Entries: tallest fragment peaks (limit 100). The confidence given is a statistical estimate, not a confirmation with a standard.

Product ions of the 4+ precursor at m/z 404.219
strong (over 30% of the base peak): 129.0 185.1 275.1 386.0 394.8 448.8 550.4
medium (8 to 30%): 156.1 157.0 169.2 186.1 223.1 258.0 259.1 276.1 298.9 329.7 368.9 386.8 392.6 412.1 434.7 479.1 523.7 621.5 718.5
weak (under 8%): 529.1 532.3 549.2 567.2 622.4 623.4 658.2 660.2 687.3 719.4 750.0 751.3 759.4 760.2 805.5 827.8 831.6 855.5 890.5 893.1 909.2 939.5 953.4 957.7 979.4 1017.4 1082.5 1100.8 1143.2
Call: HHHHHPLPAAGFKK (firm, 99%)
Theoretical neutral mass: 1612.8487 Da | Backbone bonds with an ion: 7 of 13 | Order not shown by the fragments: H5-P6, G11-K14
Fragment matches:
y1-H2O 129.0
y2 or b2 275.1
b6^2 or b11-H2O^3 392.6
b3 412.1
b7^2 448.8
y4 479.1
b9-H2O^2 523.7
b4 549.2
y5 550.4
y6 621.5
a5 658.2
y7 718.5
y7 iso1 719.4
y8 831.6

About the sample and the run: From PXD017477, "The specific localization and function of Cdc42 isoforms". Source species: Homo sapiens. The sample: strain: HEK; material: cell lysate; extract: GFP-Trap immunoprecipitation, on-bead trypsin/LysC digest; time: 2 days after transfection. Digested with trypsin. How were the spectra acquired? On Orbitrap Fusion, using HCD. Fragment m/z values are accurate only to about 0.5.